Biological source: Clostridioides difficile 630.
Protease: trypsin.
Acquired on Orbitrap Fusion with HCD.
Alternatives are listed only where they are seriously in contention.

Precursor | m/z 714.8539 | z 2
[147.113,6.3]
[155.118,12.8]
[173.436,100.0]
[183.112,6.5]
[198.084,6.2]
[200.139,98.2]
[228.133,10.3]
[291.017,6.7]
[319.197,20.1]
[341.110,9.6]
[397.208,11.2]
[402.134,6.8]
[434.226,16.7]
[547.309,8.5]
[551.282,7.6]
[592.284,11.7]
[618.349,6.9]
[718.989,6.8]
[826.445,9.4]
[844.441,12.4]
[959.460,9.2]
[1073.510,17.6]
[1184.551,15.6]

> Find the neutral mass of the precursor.
1427.693 Da, found by subtracting 1.00728 from the m/z and multiplying the difference by 2.

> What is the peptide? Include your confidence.
NIQNDEPALDTAK - 99%

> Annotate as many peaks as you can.
y1 147.113 | a2 200.139 | b2 228.133 | y3 319.197 | internal-PALD 397.208 | y4 434.226 | y5 547.309 | y11-H2O 2+ 592.284 | y6 618.349 | y8 844.441 | y9 959.460 | y10 1073.510 | y11-NH3 1184.551

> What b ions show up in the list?
b2.

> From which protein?
Transcriptional regulator, RpiR family (CD630_22350, Q185B1), residues 86 to 98.

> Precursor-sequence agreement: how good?
The calculated m/z equals 714.8519; accordingly, the error equals +2.8 ppm.